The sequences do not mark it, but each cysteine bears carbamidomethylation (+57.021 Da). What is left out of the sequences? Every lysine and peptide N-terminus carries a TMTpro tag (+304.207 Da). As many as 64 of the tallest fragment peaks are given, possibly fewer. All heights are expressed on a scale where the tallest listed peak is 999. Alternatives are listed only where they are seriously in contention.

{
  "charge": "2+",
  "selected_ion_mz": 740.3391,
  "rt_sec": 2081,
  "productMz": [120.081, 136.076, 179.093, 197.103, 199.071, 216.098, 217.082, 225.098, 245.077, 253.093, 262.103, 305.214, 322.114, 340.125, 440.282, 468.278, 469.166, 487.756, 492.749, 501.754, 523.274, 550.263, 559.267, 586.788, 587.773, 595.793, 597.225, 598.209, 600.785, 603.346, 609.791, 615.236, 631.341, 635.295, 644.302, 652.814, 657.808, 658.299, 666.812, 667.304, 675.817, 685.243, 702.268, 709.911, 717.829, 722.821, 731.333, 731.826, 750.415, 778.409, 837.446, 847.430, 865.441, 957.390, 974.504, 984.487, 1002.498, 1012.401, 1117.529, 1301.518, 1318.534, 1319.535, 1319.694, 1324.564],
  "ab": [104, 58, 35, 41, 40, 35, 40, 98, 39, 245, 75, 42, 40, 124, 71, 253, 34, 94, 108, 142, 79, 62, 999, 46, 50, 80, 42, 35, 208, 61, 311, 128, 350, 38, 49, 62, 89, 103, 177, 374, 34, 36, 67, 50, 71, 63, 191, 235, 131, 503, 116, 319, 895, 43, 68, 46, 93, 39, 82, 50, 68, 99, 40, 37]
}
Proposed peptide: YYFSHDTNE
Match confidence: 0.99
Calculated monoisotopic mass: 1478.6639 Da; Mass error: -0.1 ppm; Intensity explained: 82%; Protein's organism: Mus musculus; Neutral mass: 1478.664 Da; Residues whose order the peaks leave open: none
Peaks accounted for:
559.267: b6++
865.441: b4
778.409: b3
631.341: b2
847.430: b4-H2O
609.791: b7++
468.278: b1
253.093: int. HD
731.826: precursor-NH3++
600.785: b7-H2O++
731.333: precursor-H2O++
666.812: b8++
501.754: b5++
750.415: a3
615.236: y5
340.125: int. SHD
837.446: a4
492.749: b5-H2O++
120.081: imm F
658.299: b8-NH3++
225.098: int. SH
1002.498: b5
657.808: b8-H2O++
1117.529: b6
262.103: y2
440.282: a1
974.504: a5
702.268: y6
550.263: b6-H2O++
603.346: a2
136.076: imm Y
984.487: b5-H2O
597.225: y5-H2O
305.214: intact tag
197.103: int. SH-CO
199.071: int. DT-H2O
217.082: int. DT
322.114: int. SHD-H2O
1012.401: y8
245.077: y2-NH3
685.243: y6-NH3
598.209: y5-NH3
216.098: int. TN

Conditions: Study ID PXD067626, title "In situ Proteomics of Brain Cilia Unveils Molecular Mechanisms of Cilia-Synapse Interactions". Derived from Mus musculus. The sample: extract: streptavidin-enriched biotinylated proteins; fraction: fraction 3. Cleaved with trypsin. Fragmentation | HCD.